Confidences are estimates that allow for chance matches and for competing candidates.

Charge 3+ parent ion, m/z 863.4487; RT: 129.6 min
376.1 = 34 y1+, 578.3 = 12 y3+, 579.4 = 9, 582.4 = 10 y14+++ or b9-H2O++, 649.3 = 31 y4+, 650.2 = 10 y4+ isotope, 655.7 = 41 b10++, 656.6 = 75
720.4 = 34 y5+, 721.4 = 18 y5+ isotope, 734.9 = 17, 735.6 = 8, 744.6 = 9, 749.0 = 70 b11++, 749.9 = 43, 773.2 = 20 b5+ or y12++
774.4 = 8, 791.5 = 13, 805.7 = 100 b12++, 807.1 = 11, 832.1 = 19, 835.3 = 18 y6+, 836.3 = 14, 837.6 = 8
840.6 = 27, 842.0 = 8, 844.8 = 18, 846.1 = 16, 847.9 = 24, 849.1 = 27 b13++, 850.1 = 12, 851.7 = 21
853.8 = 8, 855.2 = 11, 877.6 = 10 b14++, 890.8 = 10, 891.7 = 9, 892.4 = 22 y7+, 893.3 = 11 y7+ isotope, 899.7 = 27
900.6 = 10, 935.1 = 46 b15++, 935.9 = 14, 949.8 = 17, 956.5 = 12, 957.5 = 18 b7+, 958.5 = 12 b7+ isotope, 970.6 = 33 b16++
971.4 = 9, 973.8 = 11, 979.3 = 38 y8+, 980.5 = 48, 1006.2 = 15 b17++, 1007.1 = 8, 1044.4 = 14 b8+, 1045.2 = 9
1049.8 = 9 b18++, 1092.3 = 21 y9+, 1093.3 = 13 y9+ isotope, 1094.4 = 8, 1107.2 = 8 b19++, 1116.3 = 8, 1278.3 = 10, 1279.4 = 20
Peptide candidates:
1) [TMT6plex]-ITAEEAISHEWISGN[Deamidated]AASDK[TMT6plex] [confident]
Formula: C107[13C]8H180N26[15N]2O39 | Precursor mass error: +2.7 ppm | Share of listed intensity explained: 53% | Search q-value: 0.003 | Stretches of unproven order: I1-I7, H9-E10

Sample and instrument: The study's record names Homo sapiens and Mus musculus. The digesting enzyme was trypsin. Fragmentation = CID. Fragment masses are of low resolution, good to about 0.5 m/z.